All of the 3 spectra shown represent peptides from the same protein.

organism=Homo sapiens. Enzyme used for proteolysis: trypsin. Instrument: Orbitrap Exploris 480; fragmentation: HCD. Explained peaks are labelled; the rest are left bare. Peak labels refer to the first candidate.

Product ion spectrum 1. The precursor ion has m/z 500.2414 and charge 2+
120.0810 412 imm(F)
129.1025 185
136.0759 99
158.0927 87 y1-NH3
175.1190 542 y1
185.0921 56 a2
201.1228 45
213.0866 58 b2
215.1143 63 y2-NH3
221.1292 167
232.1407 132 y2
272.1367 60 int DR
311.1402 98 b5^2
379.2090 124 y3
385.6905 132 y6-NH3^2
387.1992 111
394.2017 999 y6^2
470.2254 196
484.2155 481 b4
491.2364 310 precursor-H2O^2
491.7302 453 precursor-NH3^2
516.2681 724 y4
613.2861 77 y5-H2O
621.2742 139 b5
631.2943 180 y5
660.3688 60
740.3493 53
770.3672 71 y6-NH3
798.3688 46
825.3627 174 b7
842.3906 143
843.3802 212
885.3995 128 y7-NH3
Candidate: PDRDHFGR (secure, 99%)

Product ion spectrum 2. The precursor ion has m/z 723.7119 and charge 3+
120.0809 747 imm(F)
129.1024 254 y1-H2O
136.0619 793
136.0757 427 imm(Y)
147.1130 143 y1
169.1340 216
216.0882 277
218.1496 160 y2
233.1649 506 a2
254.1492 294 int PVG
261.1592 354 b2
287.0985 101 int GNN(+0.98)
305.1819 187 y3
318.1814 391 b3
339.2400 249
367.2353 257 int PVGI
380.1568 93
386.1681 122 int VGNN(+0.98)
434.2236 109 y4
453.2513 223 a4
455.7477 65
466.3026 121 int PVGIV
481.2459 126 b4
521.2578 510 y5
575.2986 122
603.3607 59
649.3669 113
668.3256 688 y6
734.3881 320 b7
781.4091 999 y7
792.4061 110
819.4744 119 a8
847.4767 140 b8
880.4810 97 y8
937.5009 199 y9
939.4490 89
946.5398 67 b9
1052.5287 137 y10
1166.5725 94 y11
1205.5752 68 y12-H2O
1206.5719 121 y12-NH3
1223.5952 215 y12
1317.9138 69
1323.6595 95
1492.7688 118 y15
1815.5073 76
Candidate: IFGYPVGIVGNN(+0.98)GVLFSESAK (secure, 98%)

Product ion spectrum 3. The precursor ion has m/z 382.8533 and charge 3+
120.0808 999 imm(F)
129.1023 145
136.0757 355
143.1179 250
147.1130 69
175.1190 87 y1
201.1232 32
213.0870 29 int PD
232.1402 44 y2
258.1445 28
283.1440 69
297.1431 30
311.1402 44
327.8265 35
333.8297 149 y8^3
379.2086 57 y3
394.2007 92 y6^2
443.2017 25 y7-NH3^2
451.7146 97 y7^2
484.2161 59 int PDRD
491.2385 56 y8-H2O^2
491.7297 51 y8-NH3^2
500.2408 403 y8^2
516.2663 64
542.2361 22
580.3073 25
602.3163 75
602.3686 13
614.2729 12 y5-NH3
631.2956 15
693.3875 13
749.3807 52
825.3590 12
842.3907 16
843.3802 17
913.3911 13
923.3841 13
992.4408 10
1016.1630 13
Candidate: FPDRDHFGR (secure, 99%)

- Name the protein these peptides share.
  Methylcrotonoyl-CoA carboxylase beta chain, mitochondrial (MCCC2, Q9HCC0).

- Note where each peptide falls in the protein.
  FPDRDHFGR (185-193), PDRDHFGR (186-193), IFGYPVGIVGNNGVLFSESAK (362-382).

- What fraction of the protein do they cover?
  A total of 30 of 563 residues (5%).